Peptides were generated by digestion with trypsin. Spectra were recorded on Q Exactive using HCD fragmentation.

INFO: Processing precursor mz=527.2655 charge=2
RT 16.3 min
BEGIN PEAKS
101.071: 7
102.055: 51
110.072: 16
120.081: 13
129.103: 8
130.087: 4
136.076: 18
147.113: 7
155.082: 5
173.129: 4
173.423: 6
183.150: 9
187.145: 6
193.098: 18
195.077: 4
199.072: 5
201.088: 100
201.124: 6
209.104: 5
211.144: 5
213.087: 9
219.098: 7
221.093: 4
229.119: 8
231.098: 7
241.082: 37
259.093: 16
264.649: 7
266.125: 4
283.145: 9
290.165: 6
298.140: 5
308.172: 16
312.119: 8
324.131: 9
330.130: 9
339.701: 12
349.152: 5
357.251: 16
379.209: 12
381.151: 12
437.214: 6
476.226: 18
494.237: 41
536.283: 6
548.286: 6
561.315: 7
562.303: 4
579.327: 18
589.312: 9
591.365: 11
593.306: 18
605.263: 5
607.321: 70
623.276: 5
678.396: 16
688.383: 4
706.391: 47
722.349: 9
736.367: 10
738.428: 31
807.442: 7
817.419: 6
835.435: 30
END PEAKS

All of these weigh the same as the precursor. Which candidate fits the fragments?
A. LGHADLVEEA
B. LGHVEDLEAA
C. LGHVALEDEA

Best fit: A
Count of matched b and y ions: 7 for A, 2 for B and 4 for C.

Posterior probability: 0.99
Peak labels:
ion	m/z
imm. E	102.055
imm. H	110.072
y2-H2O	201.088
internal DL-CO	201.124
internal HA	209.104
y2	219.098
internal DL	229.119
internal EE-CO	231.098
internal EE-H2O	241.082
internal EE	259.093
internal GHA	266.125
b3-H2O	290.165
b3	308.172
internal HAD	324.131
y3-H2O	330.130
b4	379.209
internal GHAD	381.151
internal HADL	437.214
b5-H2O	476.226
b5	494.237
a6	579.327
b6-H2O	589.312
b6	607.321
a7	678.396
b7-H2O	688.383
b7	706.391
a8	807.442
b8-H2O	817.419
b8	835.435